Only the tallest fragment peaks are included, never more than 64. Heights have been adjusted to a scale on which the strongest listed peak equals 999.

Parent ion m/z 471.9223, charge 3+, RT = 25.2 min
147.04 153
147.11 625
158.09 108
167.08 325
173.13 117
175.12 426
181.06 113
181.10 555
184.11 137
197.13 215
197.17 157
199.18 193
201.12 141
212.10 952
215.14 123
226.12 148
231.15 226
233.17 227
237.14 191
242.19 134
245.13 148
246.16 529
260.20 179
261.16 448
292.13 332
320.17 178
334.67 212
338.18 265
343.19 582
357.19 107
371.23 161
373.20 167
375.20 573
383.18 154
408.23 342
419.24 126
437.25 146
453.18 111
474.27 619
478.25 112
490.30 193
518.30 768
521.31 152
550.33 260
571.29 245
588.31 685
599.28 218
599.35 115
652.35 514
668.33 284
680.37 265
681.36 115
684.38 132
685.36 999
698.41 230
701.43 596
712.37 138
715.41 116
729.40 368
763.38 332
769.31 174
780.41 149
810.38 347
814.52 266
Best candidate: KIEFPNPNVEAR, probability 0.99
PTMs: none | Elemental formula: C63H100N18O19 | Theoretical neutral mass: 1412.7412 Da | Matched intensity: 39% | Bond coverage: 9 of 11 | Neutral mass: 1412.745 Da | Stretches of unproven order: K1-I2, P5-N6
Ions assigned: 175.12: y1, 246.16: y2, 375.20: y3, 474.27: y4, 588.31: y5, 685.36: y6, 343.19: y6(2+), 242.19: b2, 371.23: b3, 518.30: b4, 729.40: b6, 158.09: y1-NH3, 357.19: y3-H2O, 571.29: y5-NH3, 668.33: y6-NH3, 334.67: y6-NH3(2+), 712.37: b6-NH3, 490.30: a4
Looks chimeric with: YQMIFNK, charge 2, m/z 472.24; its peaks: 147.11: y1, 261.16: y2, 292.13: b2, 408.23: y3, 521.31: y4, 652.35: y5, 780.41: y6

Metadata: Digest: trypsin. The peptide ions were fragmented by HCD.